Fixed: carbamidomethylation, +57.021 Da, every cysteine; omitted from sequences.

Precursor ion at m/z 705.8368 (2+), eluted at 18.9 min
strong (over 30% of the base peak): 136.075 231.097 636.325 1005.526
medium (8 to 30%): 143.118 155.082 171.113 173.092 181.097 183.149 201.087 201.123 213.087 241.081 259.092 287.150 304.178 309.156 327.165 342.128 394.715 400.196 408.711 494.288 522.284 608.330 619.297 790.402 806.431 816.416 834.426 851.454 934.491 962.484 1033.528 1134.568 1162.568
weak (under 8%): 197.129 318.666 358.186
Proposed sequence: FRAFNPTQAEET, probability 99%
Backbone bonds with an ion: 7 of 11 | Stretches of unproven order: F1-R2, A3-F4, P6-T7, E11-T12
Matched peaks:
173.092	AE-CO internal
201.087	AE internal
231.097	y2-H2O
241.081	EE-H2O internal
259.092	EE internal
287.150	b2-NH3
304.178	b2
309.156	PTQ-H2O internal
327.165	PTQ internal
358.186	b3-NH3
408.711	b7-H2O++
494.288	a4
522.284	b4
608.330	a5
619.297	b5-NH3
636.325	b5
806.431	a7
816.416	b7-H2O
834.426	b7
934.491	a8
962.484	b8
1005.526	a9
1033.528	b9
1134.568	a10
1162.568	b10

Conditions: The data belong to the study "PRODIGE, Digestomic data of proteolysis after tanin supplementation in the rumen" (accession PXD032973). The origin of the sample is Medicago x varia. Protease treatment was omitted before the peptides were measured.